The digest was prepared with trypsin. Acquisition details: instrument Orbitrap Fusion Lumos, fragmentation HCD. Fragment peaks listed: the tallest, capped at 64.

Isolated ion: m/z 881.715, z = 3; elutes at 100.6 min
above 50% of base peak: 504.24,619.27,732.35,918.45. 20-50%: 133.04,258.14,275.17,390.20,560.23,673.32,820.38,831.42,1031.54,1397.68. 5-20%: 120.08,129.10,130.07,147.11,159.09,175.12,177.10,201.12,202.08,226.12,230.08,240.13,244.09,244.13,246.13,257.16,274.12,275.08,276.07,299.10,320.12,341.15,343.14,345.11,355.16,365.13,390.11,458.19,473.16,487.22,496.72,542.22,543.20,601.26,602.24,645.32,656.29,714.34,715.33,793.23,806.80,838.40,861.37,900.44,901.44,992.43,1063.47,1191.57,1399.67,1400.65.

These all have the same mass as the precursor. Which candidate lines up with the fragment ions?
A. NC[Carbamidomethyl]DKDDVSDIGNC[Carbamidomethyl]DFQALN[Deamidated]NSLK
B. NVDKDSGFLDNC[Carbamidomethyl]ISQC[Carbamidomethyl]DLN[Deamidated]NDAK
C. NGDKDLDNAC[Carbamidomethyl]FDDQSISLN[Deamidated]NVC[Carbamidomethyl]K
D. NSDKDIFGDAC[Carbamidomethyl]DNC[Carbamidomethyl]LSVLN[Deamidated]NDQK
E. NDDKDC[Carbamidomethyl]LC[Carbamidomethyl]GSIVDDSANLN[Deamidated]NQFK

The answer is NSDKDIFGDAC[Carbamidomethyl]DNC[Carbamidomethyl]LSVLN[Deamidated]NDQK, option D.

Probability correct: 0.85
Not ruled out: NSDKDIFGDAC[Carbamidomethyl]DNC[Carbamidomethyl]LSVLNN[Deamidated]DQK (confidence 0.10)
What each peak is, taking the likeliest candidate:
y1 +K: 147.11
y2 +Q: 275.17
y3 +D: 390.20
y4 +N: 504.24
y5 +N[Deamidated]: 619.27
y6 +L: 732.35
y7 +V: 831.42
y8 +S: 918.45
y9 +L: 1031.54
y10 +C[Carbamidomethyl]: 1191.57
b2 +NS: 202.08
b5 +DKD: 560.23
b6 +I: 673.32
b7 +F: 820.38
b9 +GD: 992.43
b9++: 496.72
b10 +A: 1063.47
b14++: 806.80
y1-H2O: 129.10
y2-H2O: 257.16
y2-NH3: 258.14
y4-NH3: 487.22
y5-H2O: 601.26
y5-NH3: 602.24
y6-H2O: 714.34
y6-NH3: 715.33
y8-H2O: 900.44
b3-H2O: 299.10
b5-H2O: 542.22
b5-NH3: 543.20
b6-NH3: 656.29
a6: 645.32
int(LS): 201.12
int(DN): 230.08
int(DQ): 244.09
int(DK): 244.13
int(C[Carbamidomethyl]L-CO): 246.13
int(C[Carbamidomethyl]L): 274.12
int(NC[Carbamidomethyl]): 275.08
int(C[Carbamidomethyl]D): 276.07
int(FGD): 320.12
int(N[Deamidated]ND): 345.11
int(C[Carbamidomethyl]DN): 390.11
int(LN[Deamidated]ND): 458.19
int(N[Deamidated]NDQ): 473.16
imm(F): 120.08
imm(C(cam)): 133.04